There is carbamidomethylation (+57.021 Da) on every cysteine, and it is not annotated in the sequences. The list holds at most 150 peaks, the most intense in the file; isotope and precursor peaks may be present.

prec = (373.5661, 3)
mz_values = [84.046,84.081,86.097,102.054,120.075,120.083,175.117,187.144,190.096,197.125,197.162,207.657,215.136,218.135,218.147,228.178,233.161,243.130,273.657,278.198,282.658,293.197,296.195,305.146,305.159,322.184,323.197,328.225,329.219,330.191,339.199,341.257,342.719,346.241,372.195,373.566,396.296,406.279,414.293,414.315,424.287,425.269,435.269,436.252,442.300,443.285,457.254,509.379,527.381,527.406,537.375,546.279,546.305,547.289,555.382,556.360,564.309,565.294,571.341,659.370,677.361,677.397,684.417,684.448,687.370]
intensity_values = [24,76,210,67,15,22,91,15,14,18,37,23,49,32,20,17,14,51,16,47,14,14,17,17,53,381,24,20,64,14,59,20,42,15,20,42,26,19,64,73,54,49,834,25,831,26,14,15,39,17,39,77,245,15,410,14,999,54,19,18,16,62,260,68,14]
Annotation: 175.117 (y1 +R); 322.184 (y2 +F); 435.269 (y3 +L); 218.135 (y3^2); 564.309 (y4 +E); 282.658 (y4^2); 677.397 (y5 +L); 339.199 (y5^2); 329.219 (b3 +KVT); 442.300 (b4 +I); 555.382 (b5 +L); 278.198 (b5^2); 684.417 (b6 +E); 342.719 (b6^2); 305.159 (y2-NH3); 546.305 (y4-H2O); 547.289 (y4-NH3); 273.657 (y4-H2O^2); 659.370 (y5-H2O); 330.191 (y5-H2O^2); 424.287 (b4-H2O); 425.269 (b4-NH3); 537.375 (b5-H2O); 373.566 (parent^3); 187.144 (internal TI-CO); 197.125 (internal TI-H2O); 215.136 (internal TI); 243.130 (internal LE); 84.081 (K-NH3 immonium); 86.097 (L/I immonium); 102.054 (E immonium); 120.083 (F immonium)
Candidates, best first:
  KVTILELFR 99%
Error: -8.4 ppm
Share of listed intensity explained: 85%
Cleavages seen: 6 of 8
Protein: Solute carrier family 2, facilitated glucose transporter member 1 (SLC2A1, P11166)
Taxon: Homo sapiens
Precursor neutral mass: 1117.676 Da

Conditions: The sample derives from Homo sapiens. The sample: strain: 201B7 induced pluripotent stem cell line (passage 32); material: cell lysate tryptic digest. Digestion protease: trypsin. Data acquired on TripleTOF 5600.